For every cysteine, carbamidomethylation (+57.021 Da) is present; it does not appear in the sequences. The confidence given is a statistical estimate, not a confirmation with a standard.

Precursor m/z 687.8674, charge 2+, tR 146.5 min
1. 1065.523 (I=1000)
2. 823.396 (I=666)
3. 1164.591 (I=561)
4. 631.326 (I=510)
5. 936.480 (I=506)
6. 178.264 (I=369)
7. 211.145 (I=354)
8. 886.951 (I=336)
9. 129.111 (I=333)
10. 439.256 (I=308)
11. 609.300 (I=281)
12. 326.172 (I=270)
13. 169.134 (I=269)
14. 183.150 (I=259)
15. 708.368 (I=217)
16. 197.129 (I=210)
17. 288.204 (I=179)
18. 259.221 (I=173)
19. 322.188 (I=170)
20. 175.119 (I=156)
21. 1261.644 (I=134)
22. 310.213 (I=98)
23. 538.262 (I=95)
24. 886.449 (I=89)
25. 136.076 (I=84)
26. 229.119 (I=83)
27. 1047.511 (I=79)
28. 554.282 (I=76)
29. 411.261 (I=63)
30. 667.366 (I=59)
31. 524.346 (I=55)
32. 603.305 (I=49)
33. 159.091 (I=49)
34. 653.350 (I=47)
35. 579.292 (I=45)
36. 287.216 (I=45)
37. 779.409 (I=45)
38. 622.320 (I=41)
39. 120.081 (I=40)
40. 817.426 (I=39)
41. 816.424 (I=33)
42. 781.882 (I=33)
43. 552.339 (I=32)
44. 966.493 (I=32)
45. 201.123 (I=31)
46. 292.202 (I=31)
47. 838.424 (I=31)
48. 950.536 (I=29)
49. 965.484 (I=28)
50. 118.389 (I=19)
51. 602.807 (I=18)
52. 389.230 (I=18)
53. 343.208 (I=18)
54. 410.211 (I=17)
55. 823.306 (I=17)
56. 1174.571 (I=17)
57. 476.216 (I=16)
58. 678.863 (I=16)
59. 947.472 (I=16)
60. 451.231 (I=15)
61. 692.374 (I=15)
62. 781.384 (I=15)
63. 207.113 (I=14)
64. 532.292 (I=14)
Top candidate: LPVEIDVASEFR (prob. 99%)
PTMs: none
Calculated monoisotopic mass: 1373.7191 Da
Mass error: +0.8 ppm
Matched intensity: 75%
Cleavages seen: 11 of 11
Protein: Glutamine--fructose-6-phosphate aminotransferase [isomerizing] (glmS1, Q2K8G1)
Residues: 318-329
Species: Rhizobium etli
Order not fixed by the main ion series: none
Assigned peaks:
mz,ion
175.119,y1
322.188,y2
451.231,y3
538.262,y4
609.300,y5
708.368,y6
823.396,y7
936.480,y8
1065.523,y9
1164.591,y10
1261.644,y11
631.326,y11++
211.145,b2
310.213,b3
439.256,b4
552.339,b5
667.366,b6
1047.511,y9-H2O
622.320,y11-H2O++
292.202,b3-H2O
183.150,a2
411.261,a4
524.346,a5
678.863,precursor-H2O++
169.134,internal-PV-CO
197.129,internal-PV
201.123,internal-VE-CO
229.119,internal-VE
326.172,internal-PVE
554.282,internal-PVEID
653.350,internal-PVEIDV
120.081,imm F

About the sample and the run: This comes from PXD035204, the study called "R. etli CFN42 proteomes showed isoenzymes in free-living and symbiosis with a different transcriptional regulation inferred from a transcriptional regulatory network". The sample originates from Rhizobium etli CFN 42. Recorded for this sample: strain: CFN42; material: free-living cells; setting: free-living culture; time: 6 h growth; medium: minimal medium with ammonium chloride and succinate. The protein sample was treated with trypsin for digestion. How were the spectra acquired? On LTQ, using HCD.